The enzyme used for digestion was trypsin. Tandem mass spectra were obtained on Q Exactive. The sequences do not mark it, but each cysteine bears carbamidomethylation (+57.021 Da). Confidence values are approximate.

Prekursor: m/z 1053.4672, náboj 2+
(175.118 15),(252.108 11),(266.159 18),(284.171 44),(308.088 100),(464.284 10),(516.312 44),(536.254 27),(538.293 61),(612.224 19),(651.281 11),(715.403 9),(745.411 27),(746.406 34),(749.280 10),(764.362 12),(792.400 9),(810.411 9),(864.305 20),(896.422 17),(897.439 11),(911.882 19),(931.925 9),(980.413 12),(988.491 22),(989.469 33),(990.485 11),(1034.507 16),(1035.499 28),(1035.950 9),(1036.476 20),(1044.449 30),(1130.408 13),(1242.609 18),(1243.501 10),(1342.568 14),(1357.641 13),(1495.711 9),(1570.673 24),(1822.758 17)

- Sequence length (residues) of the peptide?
  A total of 17 residues.

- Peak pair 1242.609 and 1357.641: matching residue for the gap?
  The interval measures 115.032 and matches aspartate (D), residue mass 115.027.

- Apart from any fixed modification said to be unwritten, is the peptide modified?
  Modifications to report: none.

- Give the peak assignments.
  266.159 y2-H2O | 284.171 y2 | 536.254 y4 | 612.224 b5 | 651.281 y5 | 749.280 b6 | 764.362 y6 | 864.305 b7 | 911.882 b15(2+) | 980.413 b16(2+) | 1044.449 parent-H2O(2+) | 1130.408 b9 | 1242.609 y10 | 1243.501 b10 | 1342.568 b11 | 1357.641 y11 | 1570.673 b13 | 1822.758 b15

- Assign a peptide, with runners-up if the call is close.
  DETHEHDHEIVLDHDHK [99%]

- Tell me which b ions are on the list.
  b5, b6, b7, b9, b10, b11, b13, b15 and b16.

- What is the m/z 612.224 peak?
  m/z 612.224 is b5: the first 5 residues (DETHE), charge 1+.